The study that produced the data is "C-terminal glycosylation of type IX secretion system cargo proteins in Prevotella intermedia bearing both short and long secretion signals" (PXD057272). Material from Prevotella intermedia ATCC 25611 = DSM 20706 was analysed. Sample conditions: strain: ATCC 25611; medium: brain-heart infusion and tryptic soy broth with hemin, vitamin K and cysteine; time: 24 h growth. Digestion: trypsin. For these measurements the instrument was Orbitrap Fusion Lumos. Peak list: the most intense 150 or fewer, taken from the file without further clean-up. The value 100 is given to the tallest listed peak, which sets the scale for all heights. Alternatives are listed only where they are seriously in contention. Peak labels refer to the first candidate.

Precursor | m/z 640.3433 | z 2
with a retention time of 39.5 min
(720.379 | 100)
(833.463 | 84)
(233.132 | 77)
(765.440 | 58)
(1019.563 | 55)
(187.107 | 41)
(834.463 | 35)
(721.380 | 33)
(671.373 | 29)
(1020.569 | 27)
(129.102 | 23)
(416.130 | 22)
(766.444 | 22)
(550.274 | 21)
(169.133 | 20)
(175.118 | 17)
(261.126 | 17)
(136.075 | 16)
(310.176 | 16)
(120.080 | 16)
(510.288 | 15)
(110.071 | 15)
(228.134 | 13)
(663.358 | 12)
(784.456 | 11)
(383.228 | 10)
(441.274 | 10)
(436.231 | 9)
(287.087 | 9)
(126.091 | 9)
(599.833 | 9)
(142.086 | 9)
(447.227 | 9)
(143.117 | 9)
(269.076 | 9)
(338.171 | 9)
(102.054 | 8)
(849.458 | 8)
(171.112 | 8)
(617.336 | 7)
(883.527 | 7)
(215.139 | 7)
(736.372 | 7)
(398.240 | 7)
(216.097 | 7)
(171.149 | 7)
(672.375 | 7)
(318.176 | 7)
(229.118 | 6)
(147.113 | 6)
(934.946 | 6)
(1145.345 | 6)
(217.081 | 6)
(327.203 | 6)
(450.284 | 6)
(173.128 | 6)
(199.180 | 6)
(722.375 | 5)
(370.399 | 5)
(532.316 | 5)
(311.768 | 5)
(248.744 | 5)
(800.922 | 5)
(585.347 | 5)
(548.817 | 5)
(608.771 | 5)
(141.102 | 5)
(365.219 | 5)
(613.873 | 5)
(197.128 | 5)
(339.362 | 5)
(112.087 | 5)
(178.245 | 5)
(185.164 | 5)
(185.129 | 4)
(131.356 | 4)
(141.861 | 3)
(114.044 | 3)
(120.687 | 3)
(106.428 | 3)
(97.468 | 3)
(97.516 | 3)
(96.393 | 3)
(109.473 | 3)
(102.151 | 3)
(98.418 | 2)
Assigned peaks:
175.118: y1 +R
436.231: y4 +GFG
550.274: y5 +N
663.358: y6 +I
720.379: y7 +G
833.463: y8 +I
1019.563: y9 +K[+58.0055]
510.288: y9++
261.126: b2 +M[+15.9949]I
447.227: b3 +K[+58.0055]
617.336: b5 +IG
197.128: b2-CH4SO
383.228: b3-CH4SO
233.132: a2
143.117: internal-IG-CO
171.112: internal-IG
228.134: internal-IN
398.240: internal-IGIN
112.087: imm R-NH3
120.080: imm F
721.380: y7 isotope
834.463: y8 isotope
1020.569: y9 isotope
Rank 1: M[+15.9949]IK[+58.0055]IGINGFGR, moderate, 75%
Precursor neutral mass: 1278.672 Da